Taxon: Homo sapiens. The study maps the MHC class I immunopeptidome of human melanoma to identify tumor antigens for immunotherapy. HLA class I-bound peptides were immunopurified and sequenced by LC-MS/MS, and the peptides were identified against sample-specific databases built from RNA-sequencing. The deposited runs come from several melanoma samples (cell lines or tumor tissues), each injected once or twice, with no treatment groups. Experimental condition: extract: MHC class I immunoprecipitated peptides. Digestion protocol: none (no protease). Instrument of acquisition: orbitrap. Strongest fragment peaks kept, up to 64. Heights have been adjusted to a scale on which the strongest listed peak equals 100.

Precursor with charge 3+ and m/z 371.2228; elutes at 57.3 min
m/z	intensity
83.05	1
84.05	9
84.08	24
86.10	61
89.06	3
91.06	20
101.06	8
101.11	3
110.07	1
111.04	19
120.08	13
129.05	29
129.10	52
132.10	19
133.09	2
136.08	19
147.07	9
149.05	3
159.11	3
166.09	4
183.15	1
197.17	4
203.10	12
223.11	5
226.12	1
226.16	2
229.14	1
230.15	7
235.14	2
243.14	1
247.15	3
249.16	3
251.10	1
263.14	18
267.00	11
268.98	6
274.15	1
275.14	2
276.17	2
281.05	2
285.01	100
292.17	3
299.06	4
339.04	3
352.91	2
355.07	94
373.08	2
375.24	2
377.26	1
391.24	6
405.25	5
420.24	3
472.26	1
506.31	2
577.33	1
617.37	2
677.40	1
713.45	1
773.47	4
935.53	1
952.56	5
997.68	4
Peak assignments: Imm-K-NH3 = 84.08, Imm-L/I = 86.10, a1 = 101.11, Imm-F = 120.08, y1 = 132.10, Imm-Y = 136.08, b2 = 276.17, b3 = 375.24, b4-NH3 = 472.26, b5 = 617.37
First choice: KFVNKSYLL
Conf.: strong
Could also be: -
Molecular formula: C54H86N12O13
Share of listed intensity explained: 23%
Bonds covered: 4 of 8
From protein: Protein SHQ1 homolog (SHQ1, Q6PI26)
Protein's organism: Homo sapiens
Observed mass: 1110.647 Da
Order taken from the database: K1-F2, N4-K5, S6-L8